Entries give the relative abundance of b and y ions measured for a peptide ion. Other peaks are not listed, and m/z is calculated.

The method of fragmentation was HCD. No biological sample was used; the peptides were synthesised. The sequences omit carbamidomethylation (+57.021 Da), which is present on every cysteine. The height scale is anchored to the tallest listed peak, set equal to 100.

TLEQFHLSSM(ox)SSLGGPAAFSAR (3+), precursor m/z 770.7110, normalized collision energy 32
175.12	10	y1
215.14	20	b2
333.19	5	y3
360.20	13	y7++
480.26	15	y4
551.29	14	y5
595.78	4	b10++
622.33	12	y6
719.38	34	y7
756.37	5	b6
776.40	27	y8
833.43	100	y9
846.41	3	y17++
869.45	10	b7
946.51	19	y10
956.48	8	b8
1033.54	7	y11
1043.52	3	b9
1048.50	6	y20++
1120.57	7	y12
1364.62	4	b12

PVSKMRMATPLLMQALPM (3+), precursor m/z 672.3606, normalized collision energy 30
150.06	2	y1
197.13	4	b2
247.11	100	y2
284.16	2	b3
360.20	2	y3
550.29	1	b10++
606.83	5	b11++
663.38	23	b12++
728.90	11	b13++
792.92	15	b14++
828.44	31	b15++
884.99	10	b16++
901.47	2	b8
1002.52	4	b9
1212.66	2	b11
1325.74	2	b12

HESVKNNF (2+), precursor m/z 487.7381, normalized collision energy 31
166.09	19	y1
267.11	100	b2
280.13	16	y2
348.18	22	b6++
354.14	29	b3
405.20	23	b7++
453.21	63	b4
522.27	30	y4
581.30	34	b5
695.35	11	b6
708.37	25	y6
837.41	19	y7

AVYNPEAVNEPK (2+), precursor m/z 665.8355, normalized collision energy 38
147.11	10	y1
171.11	43	b2
244.17	100	y2
334.18	12	b3
373.21	6	y3
442.23	31	y8++
448.22	3	b4
487.25	46	y4
586.32	23	y5
657.36	49	y6
674.31	2	b6
786.40	25	y7
883.45	76	y8
997.49	10	y9
1160.56	4	y10

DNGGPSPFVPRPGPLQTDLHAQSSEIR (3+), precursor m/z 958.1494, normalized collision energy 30
175.12	24	y1
230.08	12	b2
287.10	12	b3
288.20	44	y2
344.12	16	b4
464.24	28	y8++
520.78	24	y9++
591.31	4	y5
628.82	4	y11++
719.37	24	y6
790.41	48	y7
874.95	4	y16++
927.46	28	y8
1001.53	100	y18++
1040.55	24	y9
1051.06	16	y19++
1124.60	16	y20++
1155.58	4	y10
1216.64	12	y22++
1256.62	12	y11
1265.16	24	y23++

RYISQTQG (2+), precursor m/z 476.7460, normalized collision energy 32
204.10	18	y2
305.15	6	y3
320.17	14	b2
433.26	77	b3
520.29	52	b4
648.35	100	b5
749.39	37	b6

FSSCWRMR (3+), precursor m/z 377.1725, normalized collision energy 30
175.12	17	y1
235.11	2	b2
306.16	6	y2
324.67	4	y4++
404.69	4	y5++
448.20	35	y6++
462.26	1	y3
491.72	100	y7++
648.34	2	y4

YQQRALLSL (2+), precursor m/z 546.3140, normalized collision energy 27
132.10	20	y1
219.13	83	y2
292.13	16	b2
324.17	5	b5++
332.22	6	y3
380.71	17	b6++
437.25	10	b7++
464.78	2	y8++
480.77	10	b8++
576.29	6	b4
647.33	11	b5
672.44	7	y6
760.41	64	b6
800.50	43	y7
873.49	100	b7
928.56	6	y8
960.53	22	b8

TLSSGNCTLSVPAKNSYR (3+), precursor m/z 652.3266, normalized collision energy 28
175.12	2	y1
215.14	19	b2
302.17	3	b3
418.22	7	y7++
511.27	1	y9++
539.26	3	y4
567.82	2	y10++
618.34	3	y11++
667.35	1	y5
698.36	6	y12++
720.30	2	b7
738.39	1	y6
755.38	5	y13++
783.89	14	y14++
827.40	18	y15++
835.44	35	y7
870.92	100	y16++
927.46	2	y17++
934.51	5	y8
1021.54	10	y9
1134.63	4	y10
1235.67	3	y11

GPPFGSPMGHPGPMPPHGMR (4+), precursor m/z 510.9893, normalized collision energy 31
155.08	84	b2
175.12	17	y1
250.62	3	y4++
252.13	19	b3
299.15	5	y5++
308.15	2	y8+++
347.68	46	y6++
359.51	9	y10+++
363.18	11	y3
399.20	6	b4
456.22	2	b5
461.72	14	y8++
483.22	10	b10++
490.23	12	y9++
500.24	36	y4
529.24	7	y15+++
531.74	5	b11++
538.76	76	y10++
548.25	4	y16+++
560.26	3	b12++
597.29	80	y5
607.29	7	y11++
629.63	45	y18+++
635.80	10	y12++
674.30	8	b14++
694.35	72	y6
701.32	6	y13++
749.85	76	y14++
793.36	21	y15++
821.87	100	y16++
895.41	63	y17++
922.44	17	y8
965.43	2	b10
979.46	17	y9
1076.51	77	y10
1270.59	2	y12

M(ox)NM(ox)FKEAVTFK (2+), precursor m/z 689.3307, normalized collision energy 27
147.11	67	y1
262.09	34	b2
294.18	97	y2
395.23	100	y3
409.12	35	b3
442.69	7	b7++
494.30	18	y4
542.74	12	b9++
556.19	14	b4
558.79	29	y9++
565.33	37	y5
615.81	28	y10++
694.38	59	y6
813.33	11	b6
822.47	37	y7
884.36	19	b7
969.54	42	y8
983.43	42	b8
1084.48	34	b9
1116.58	15	y9
1231.55	14	b10

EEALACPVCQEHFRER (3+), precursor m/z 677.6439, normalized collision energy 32
175.12	10	y1
259.09	14	b2
304.16	2	y2
330.13	11	b3
372.70	1	y5++
443.21	2	b4
501.25	1	y7++
581.26	7	y8++
630.80	5	y9++
679.33	86	y10++
744.39	4	y5
759.34	60	y11++
786.33	8	b13++
794.86	100	y12++
851.40	26	y13++
886.92	35	y14++
951.44	3	y15++
1161.52	2	y8